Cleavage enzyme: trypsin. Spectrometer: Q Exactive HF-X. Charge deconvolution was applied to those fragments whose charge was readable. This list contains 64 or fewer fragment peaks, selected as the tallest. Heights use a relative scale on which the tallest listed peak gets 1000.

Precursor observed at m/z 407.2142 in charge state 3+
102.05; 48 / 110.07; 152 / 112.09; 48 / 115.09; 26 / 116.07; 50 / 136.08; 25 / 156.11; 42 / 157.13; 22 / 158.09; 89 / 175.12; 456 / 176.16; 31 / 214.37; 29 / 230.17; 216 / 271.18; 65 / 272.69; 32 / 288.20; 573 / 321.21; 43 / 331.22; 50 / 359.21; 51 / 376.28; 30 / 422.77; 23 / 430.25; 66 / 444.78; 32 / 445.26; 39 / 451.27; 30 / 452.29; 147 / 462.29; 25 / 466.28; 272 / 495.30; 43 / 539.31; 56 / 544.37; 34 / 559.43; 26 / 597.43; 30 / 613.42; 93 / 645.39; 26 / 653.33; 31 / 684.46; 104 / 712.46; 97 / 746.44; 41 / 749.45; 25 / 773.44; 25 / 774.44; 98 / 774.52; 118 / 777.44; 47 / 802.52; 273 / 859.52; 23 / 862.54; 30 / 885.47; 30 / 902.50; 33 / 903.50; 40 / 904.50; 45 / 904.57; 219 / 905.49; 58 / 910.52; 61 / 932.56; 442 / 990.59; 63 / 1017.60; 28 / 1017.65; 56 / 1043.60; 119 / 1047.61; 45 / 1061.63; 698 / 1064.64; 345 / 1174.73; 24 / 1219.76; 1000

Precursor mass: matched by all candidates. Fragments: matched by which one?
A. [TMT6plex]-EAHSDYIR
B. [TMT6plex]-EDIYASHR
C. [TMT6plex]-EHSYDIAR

A.

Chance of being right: 0.99
Peaks accounted for: 288.20 is y2, 175.12 is y1, 230.17 is cleaved tag, 110.07 is imm(H), 158.09 is y1-17, 430.25 is b2, 271.18 is y2-17, 539.31 is a3, 359.21 is b1, 331.22 is a1, 102.05 is imm(E), 112.09 is imm(R-17), 653.33 is y5, 451.27 is y3, 136.08 is imm(Y)